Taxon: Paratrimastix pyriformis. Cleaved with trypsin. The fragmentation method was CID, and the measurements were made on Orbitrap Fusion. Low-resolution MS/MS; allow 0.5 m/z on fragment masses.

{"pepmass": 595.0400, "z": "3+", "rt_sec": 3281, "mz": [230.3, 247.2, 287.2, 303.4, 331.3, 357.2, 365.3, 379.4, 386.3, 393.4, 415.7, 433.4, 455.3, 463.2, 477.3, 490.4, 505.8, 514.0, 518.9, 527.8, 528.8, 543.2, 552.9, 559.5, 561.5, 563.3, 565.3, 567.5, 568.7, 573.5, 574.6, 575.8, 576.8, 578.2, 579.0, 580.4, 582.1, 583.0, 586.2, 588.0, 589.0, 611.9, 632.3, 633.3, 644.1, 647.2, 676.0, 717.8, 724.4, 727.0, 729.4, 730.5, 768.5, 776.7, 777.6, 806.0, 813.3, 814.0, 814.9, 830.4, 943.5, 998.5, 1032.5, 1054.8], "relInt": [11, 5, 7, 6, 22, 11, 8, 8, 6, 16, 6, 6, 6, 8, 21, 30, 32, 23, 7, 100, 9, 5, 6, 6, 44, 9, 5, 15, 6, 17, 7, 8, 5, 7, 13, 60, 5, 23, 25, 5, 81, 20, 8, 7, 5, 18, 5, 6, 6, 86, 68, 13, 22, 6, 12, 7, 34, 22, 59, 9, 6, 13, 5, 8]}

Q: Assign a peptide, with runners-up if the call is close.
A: (+229.16)-TPK(+229.16)PATPAAGGK(+229.16)
Match confidence: firm
Alternative assignments: none close

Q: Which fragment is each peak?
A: 303.4: a1; 331.3: b1; 365.3: y6^2+; 393.4: b3^2+; 415.7: y7^2+; 433.4: y2; 477.3: b5^2+; 490.4: y3; 527.8: b6^2+; 561.5: y4; 567.5: b7-18^2+; 589.0: prec-18^3+; 611.9: b8^2+; 632.3: y5; 676.0: b10^2+; 727.0: y11^2+; 729.4: y6; 730.5: y6 13C; 768.5: b3-17; 830.4: y7; 998.5: y9; 1054.8: b6

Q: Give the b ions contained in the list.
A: b1, b3, b5, b6, b8 and b10.